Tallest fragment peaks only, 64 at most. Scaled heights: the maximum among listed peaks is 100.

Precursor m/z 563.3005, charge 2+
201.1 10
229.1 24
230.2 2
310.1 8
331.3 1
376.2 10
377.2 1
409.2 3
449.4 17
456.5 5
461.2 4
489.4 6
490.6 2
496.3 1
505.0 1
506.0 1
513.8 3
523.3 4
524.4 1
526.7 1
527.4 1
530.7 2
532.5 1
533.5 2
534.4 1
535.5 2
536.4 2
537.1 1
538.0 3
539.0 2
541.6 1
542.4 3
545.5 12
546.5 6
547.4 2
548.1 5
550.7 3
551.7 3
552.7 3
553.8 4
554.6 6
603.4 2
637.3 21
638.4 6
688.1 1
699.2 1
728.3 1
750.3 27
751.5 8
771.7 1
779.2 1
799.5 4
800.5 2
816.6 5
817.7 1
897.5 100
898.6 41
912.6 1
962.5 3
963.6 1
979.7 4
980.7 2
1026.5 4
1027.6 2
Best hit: VEFLNNVYK
Match probability: 99%
Modifications: none
Explained intensity: 77%
Bonds covered: 8 of 8
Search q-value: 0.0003
Precursor neutral mass: 1124.586 Da
Fragment assignments: 201.1 a2 | 229.1 b2 | 310.1 y2 | 376.2 b3 | 377.2 b3 isotope | 409.2 y3 | 449.4 y7++ | 461.2 a4 | 489.4 b4 | 513.8 y8++ | 523.3 y4 | 524.4 y4 isotope | 637.3 y5 | 638.4 y5 isotope | 750.3 y6 | 751.5 y6 isotope | 799.5 b7-NH3 | 800.5 b7-NH3 isotope | 897.5 y7 | 898.6 y7 isotope | 962.5 b8-NH3 | 963.6 b8-NH3 isotope | 979.7 b8 | 980.7 b8 isotope | 1026.5 y8 | 1027.6 y8 isotope

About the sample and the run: In terms of species, the sample is from Clostridioides difficile 050-P50-2011. Sample details: material: cells (cytoplasmic proteome); genotype: wild type; treatment: low iron; dose: 0.2 µM iron; time: exponential growth phase; medium: Clostridium difficile minimal medium (CDMM). Protease for the digest: trypsin. Peptides were fragmented with CID and the spectra were recorded on LTQ Orbitrap Elite. Fragment m/z values are accurate only to about 0.5.